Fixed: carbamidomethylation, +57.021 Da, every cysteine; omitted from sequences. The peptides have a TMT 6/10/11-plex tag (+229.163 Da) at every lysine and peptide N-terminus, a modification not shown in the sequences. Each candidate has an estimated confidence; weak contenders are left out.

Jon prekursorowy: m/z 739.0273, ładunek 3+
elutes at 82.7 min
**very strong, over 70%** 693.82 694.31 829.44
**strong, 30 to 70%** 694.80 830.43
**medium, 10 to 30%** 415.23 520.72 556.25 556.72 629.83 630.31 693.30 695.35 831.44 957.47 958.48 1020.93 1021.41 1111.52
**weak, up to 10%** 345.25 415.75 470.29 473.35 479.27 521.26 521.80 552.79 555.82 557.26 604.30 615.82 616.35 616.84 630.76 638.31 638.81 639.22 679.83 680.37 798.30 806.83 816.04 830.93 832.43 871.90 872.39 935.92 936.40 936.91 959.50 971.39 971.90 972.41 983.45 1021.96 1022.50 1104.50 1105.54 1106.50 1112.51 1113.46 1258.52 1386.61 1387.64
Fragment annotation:
y(3): 345.25
y(7)^2+: 415.23
y(4): 473.35
y(8)^2+: 479.27
b(6)^2+: 520.72
y(9)^2+: 552.79
b(7)^2+: 556.25
y(5): 604.30
b(8)^2+: 629.83
b(9)^2+: 693.82
y(7): 829.44
y(7) isotope: 830.43
b(12)^2+: 871.90
b(13)^2+: 935.92
y(8): 957.47
y(8) isotope: 958.48
b(14)^2+: 971.39
b(5): 983.45
b(15)^2+: 1021.41
y(9): 1104.50
y(9) isotope: 1105.54
b(7): 1111.52
b(7) isotope: 1112.51
b(8): 1258.52
b(9): 1386.61
b(9) isotope: 1387.64
Proposed peptide: HWN[Deamidated]EWGAFQPQMQAVR - 0.90
PTMs: deamidation on N3
Molecular formula: C98[13C]4H144N27[15N]O26S
Cleavages seen: 10 of 15
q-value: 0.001
Measured neutral mass: 2214.060 Da
Residues whose order the peaks leave open: H1-W5, P10-Q11

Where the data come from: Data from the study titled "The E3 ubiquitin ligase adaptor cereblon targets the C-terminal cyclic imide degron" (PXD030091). Organisms in this study: Homo sapiens and Bos taurus. Conditions of this sample: material: eye lens; extract: tryptic peptides, high-pH reversed-phase fraction; fraction: 4. Protein cleavage by trypsin. Instrument: Orbitrap Fusion Lumos, CID. Fragments were measured at unit resolution, so match them within 0.5 m/z.